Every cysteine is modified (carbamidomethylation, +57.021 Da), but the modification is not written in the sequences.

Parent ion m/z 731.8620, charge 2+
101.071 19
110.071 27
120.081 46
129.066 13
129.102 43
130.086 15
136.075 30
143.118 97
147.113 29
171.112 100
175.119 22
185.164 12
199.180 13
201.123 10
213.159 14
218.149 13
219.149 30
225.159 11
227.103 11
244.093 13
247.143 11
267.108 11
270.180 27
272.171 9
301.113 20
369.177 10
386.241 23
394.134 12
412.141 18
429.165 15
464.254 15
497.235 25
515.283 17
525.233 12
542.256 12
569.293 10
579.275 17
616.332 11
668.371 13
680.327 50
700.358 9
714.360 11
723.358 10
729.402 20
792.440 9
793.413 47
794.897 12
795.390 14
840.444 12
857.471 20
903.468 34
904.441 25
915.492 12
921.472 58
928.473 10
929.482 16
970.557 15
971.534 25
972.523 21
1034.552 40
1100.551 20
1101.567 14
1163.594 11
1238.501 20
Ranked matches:
#1 GAGNEIQLTDGM[Oxidation]LK	almost certain
Modified residues: oxidation on M12 | Molecular formula: C60H103N17O23S | Precursor mass error: -2.7 ppm | Intensity explained: 35%
Fragment assignments:
y8 921.472
y6 680.327
y7 793.413
y1-H2O 129.102
y9 1034.552
y1 147.113
y8-NH3 904.441
y8-CH4SO 857.471
int(GNE) 301.113
a2 101.071
y5-CH4SO 515.283
y5 579.275
y4 464.254
y1-NH3 130.086
y9-CH4SO 970.557
b2 129.066
b6 542.256
b6-NH3 525.233
y6-CH4SO 616.332
y10 1163.594

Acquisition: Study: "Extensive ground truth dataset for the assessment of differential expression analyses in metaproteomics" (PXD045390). Protein digestion was performed with trypsin. MS2 spectra: HCD, acquired on Orbitrap Exploris 480.